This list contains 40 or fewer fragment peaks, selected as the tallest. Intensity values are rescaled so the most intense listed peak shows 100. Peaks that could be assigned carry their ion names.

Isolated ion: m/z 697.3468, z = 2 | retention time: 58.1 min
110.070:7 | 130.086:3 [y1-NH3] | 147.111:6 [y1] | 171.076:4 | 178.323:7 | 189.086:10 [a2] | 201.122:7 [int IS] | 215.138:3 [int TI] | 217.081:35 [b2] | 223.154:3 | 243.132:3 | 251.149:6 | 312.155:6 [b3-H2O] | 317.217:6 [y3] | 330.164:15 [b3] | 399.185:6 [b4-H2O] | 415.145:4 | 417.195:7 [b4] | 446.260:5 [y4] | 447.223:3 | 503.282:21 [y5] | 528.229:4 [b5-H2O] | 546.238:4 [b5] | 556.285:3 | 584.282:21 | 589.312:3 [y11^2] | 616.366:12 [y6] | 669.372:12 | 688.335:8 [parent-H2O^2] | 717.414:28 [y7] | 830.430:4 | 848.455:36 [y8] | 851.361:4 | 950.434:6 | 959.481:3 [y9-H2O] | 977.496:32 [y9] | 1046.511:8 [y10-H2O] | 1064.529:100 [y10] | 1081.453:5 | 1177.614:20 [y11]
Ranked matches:
- TDISEMTIGEAVK | 0.99
Modifications: none | Calculated monoisotopic mass: 1392.6806 Da | Error: -1.1 ppm | Matched intensity: 81% | Cleavages seen: 10 of 12 | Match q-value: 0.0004 | Measured neutral mass: 1392.679 Da | Residues the ladder does not order: T1-D2, A11-V12

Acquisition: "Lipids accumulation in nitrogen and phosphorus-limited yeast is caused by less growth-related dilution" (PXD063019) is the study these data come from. Organisms in this study: Yarrowia lipolytica and Rhodotorula toruloides. Sample details: strain: IFO0880; material: cells; method: label-free data-dependent acquisition, Orbitrap Fusion Lumos. Proteins were proteolysed with trypsin. For these spectra the fragmentation method was HCD.